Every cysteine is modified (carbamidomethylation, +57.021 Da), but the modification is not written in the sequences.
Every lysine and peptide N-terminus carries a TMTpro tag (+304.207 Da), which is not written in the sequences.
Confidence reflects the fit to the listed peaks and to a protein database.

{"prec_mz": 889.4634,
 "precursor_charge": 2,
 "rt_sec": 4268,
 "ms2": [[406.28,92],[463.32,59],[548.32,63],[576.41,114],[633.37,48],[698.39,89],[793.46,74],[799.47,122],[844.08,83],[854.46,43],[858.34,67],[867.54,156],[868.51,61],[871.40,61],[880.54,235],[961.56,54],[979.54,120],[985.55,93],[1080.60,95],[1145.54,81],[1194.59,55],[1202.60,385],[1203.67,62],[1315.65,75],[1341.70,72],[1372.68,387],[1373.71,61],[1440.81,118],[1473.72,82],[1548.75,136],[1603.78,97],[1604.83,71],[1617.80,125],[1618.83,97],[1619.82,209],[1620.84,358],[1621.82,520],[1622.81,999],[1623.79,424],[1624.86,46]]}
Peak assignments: 698.39 y6, 799.47 y7 +T, 985.55 y9 +SV, 1145.54 y10 +C, 1202.60 y11 +G, 1315.65 y12 +L, 1372.68 y13 +G, 406.28 b1 +T, 463.32 b2 +G, 576.41 b3 +L, 633.37 b4 +G, 793.46 b5 +C, 979.54 b7 +SV, 1080.60 b8 +T, 1194.59 b10 +GG, 1341.70 b11 +F, 1440.81 b12 +V, 1603.78 b13 +Y, 961.56 b7-H2O, 548.32 a3, 1203.67 y11 13C, 1373.71 y13 13C, 1604.83 b13 13C
Candidates:
  TGLGCSVTGGFVYR	0.99
Mods: only the fixed ones
Theoretical neutral mass: 1776.9153 Da
Explained intensity: 40%
Bond coverage: 11 of 13
Protein match: Glucose/Sorbosone dehydrogenase domain-containing protein (KY5_7990c, A0A291QN65)
Position in protein: 295-308
Species: Streptomyces formicae
Precursor neutral mass: 1776.912 Da
Stretches of unproven order: S6-V7

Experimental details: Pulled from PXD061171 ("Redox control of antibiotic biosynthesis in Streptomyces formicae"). The analysed material came from Streptomyces formicae. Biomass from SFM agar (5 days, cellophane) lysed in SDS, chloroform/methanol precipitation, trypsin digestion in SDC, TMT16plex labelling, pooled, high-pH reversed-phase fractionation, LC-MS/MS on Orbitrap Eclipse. Conditions of this sample: material: whole-cell biomass; medium: SFM agar; time: 5 days growth. Proteolysis was carried out with trypsin. The instrument in this experiment was Orbitrap Eclipse; ions were fragmented by CID. Fragments were measured at unit resolution, so match them within 0.5 m/z.